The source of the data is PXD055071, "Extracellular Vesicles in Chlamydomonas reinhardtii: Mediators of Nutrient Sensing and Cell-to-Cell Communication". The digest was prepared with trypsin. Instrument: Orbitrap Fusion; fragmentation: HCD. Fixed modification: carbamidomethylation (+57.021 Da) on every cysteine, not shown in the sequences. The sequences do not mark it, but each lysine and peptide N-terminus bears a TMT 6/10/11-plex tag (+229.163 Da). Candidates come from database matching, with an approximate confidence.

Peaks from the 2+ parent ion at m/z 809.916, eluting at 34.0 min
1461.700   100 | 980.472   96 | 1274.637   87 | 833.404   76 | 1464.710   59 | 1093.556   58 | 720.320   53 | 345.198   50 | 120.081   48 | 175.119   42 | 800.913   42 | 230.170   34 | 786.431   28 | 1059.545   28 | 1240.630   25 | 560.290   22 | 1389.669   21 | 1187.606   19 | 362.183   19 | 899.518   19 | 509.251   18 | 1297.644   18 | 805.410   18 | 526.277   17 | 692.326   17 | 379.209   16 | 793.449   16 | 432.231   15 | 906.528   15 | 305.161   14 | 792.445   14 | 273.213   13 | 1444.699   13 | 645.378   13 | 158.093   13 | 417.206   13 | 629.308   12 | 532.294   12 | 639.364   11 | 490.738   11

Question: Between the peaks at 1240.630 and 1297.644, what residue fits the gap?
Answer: The match is glycine (G): gap 57.014, residue mass 57.021.

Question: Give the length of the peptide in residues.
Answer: The peptide is 11 residues long.

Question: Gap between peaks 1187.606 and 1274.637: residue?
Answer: Measured gap 87.031 versus residue mass 87.032: a match to serine (S).

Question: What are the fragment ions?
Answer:
980.472  b6
1274.637  y10
833.404  b5
1093.556  b7
720.320  b4
345.198  b1
120.081  immonium F
175.119  y1
800.913  precursor-H2O^2+
230.170  cleaved tag
786.431  y6
1059.545  y8
1240.630  b8
560.290  b3
1187.606  y9
362.183  y3-NH3
899.518  y7
509.251  y4-NH3
1297.644  b9
805.410  a5
526.277  y4
692.326  a4
379.209  y3
432.231  b2
305.161  y2-NH3
158.093  y1-NH3
629.308  y10-NH3^2+
532.294  a3
639.364  y5

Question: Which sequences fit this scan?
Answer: DSQCIFLFGFR - 99%

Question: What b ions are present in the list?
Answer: b1, b2, b3, b4, b5, b6, b7, b8 and b9.

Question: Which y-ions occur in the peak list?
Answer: y1, y3, y4, y5, y6, y7, y8, y9 and y10.

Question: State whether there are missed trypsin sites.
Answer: No, none.